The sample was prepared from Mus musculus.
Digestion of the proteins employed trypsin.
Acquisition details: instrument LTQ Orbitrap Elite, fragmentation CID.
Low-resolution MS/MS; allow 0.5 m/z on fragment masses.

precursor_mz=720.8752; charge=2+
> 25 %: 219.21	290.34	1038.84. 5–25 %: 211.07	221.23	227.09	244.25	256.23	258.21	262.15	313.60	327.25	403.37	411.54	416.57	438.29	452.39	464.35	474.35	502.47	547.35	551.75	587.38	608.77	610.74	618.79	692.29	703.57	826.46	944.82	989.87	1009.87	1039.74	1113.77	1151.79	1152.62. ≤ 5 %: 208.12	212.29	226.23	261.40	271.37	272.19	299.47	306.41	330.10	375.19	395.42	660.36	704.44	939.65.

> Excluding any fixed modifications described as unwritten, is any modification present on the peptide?
Yes; oxidation on M1.

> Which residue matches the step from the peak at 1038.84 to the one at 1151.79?
They sit 112.95 apart, and that matches leucine or isoleucine (L/I) (residue mass 113.08).

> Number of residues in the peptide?
Residues: 14.

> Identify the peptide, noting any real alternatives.
M(+15.99)AAIVIDTGTGFTK, probability 99%

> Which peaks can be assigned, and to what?
219.21 (b2); 262.15 (a3); 272.19 (b3-H2O); 290.34 (b3); 395.42 (y3); 403.37 (b4); 452.39 (y4); 474.35 (a5); 502.47 (b5); 610.74 (y6); 826.46 (y8); 939.65 (y9); 989.87 (b10); 1038.84 (y10); 1039.74 (y10 M+1); 1151.79 (y11)